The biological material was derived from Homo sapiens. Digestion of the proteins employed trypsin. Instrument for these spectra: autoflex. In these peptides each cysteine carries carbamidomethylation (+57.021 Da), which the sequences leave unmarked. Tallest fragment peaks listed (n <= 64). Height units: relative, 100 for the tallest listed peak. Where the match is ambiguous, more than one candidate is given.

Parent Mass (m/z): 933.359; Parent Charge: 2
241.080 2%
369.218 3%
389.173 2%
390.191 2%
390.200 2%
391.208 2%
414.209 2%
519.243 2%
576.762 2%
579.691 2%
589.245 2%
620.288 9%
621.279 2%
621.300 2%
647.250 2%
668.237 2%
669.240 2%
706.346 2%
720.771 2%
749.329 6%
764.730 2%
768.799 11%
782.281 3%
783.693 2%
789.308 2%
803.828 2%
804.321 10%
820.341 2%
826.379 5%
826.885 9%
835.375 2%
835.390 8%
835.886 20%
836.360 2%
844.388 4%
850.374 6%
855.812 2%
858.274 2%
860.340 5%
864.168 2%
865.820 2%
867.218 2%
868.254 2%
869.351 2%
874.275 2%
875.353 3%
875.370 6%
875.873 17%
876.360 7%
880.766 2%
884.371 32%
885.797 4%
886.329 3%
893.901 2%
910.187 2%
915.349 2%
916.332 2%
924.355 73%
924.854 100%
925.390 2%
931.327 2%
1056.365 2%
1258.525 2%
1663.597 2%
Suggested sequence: EEAPRS[Phospho]S[Phospho]VTETEADGK
Assignment confidence: 85%
Not ruled out: none in contention
Formula: C68H114N20O37P2; Calculated mass: 1864.7129 Da; Explained intensity: 60%; Protein match: Cannabinoid receptor 2 (CNR2, P34972); Protein positions: 330-345; Observed mass: 1864.703 Da
Fragment annotation: 241.08 is b2-H2O, 390.20 is y4, 519.24 is y5, 620.29 is y6, 749.33 is y7, 768.80 is y13++, 804.32 is y14++, 850.37 is y8, 860.34 is y15-NH3++, 884.37 is precursor-H3PO4++, 924.36 is precursor-H2O++, 924.85 is precursor-NH3++